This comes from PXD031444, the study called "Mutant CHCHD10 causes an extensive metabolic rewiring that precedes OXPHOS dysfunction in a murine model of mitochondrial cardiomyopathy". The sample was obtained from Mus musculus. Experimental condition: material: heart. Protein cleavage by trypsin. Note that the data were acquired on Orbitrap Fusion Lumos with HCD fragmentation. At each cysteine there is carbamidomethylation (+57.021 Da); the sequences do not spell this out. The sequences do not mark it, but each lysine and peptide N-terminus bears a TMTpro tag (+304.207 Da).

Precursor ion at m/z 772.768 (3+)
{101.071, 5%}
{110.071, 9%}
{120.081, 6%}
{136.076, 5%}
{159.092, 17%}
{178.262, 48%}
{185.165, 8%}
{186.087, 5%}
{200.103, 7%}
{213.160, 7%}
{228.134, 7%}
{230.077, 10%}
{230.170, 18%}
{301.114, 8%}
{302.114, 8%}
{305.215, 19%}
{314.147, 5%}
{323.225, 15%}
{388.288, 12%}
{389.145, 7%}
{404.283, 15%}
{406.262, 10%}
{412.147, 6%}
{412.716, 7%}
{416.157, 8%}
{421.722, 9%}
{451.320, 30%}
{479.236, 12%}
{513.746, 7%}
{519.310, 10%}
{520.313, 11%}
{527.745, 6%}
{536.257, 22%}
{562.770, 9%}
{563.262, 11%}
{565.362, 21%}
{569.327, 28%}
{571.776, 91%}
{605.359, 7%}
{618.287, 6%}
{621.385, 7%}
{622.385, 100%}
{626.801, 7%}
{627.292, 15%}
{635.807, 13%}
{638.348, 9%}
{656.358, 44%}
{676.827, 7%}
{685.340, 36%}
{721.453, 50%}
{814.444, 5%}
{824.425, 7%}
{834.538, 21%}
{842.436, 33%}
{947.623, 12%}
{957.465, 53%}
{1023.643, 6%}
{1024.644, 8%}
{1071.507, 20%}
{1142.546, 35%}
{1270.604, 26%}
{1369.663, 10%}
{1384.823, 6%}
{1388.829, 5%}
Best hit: TYSWDNAQVLLVGNK [65%]; alternatively TYSWDNAQVILVGNK [35%]
The I/L forms fit the peaks equally well.
Neutral mass: 2315.282 Da
Peak annotations for the leading candidate: Q immonium at 101.071; Y immonium at 136.076; W immonium at 159.092; int. VL-CO at 185.165; int. NA at 186.087; int. AQ at 200.103; int. VL at 213.160; int. QV at 228.134; int. DN at 230.077; int. DNA at 301.114; int. WD at 302.114; cleaved tag at 305.215; int. NAQ at 314.147; int. SWD at 389.145; b1 at 406.262; int. WDN at 416.157; y1 at 451.320; y2 at 565.362; b2 at 569.327; y3-NH3 at 605.359; y3 at 622.385; b3-H2O at 638.348; b3 at 656.358; y4 at 721.453; a4 at 814.444; b4-H2O at 824.425; y5 at 834.538; b4 at 842.436; y6 at 947.623; b5 at 957.465; b6 at 1071.507; b7 at 1142.546; b8 at 1270.604; b9 at 1369.663